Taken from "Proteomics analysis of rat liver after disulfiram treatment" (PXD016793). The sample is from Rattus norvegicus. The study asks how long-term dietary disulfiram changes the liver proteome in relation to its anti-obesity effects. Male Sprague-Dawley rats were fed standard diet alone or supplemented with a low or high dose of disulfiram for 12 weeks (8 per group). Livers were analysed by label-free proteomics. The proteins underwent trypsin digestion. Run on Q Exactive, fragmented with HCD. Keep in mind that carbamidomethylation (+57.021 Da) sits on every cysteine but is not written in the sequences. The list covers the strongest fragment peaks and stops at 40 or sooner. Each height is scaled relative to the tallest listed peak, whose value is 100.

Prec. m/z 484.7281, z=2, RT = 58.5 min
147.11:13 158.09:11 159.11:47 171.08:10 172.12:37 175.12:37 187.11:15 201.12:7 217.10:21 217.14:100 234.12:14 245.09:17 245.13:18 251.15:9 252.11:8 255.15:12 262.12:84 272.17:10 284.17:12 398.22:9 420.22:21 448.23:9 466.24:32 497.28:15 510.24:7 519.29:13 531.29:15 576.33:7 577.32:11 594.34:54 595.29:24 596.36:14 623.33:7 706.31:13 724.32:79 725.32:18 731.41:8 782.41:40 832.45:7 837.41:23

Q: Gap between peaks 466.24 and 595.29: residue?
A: The two peaks differ by 129.05; this matches glutamate (E), residue mass 129.04.

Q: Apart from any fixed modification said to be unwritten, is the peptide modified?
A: No reportable modification.

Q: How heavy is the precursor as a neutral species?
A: 967.442 Da, from (m/z − 1.00728) × 2.

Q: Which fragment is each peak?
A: y(1) +R 175.12, y(4) +GSF 466.24, y(5) +E 595.29, y(6) +E 724.32, y(7) +L 837.41, b(2) +ML 245.13, y(1)-NH3 158.09, y(4)-H2O 448.23, y(6)-H2O 706.31, a(2) 217.14

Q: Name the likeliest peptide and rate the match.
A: MLEEGSFR
ID confidence: very strong
Alternative assignments: none

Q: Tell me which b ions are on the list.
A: b2.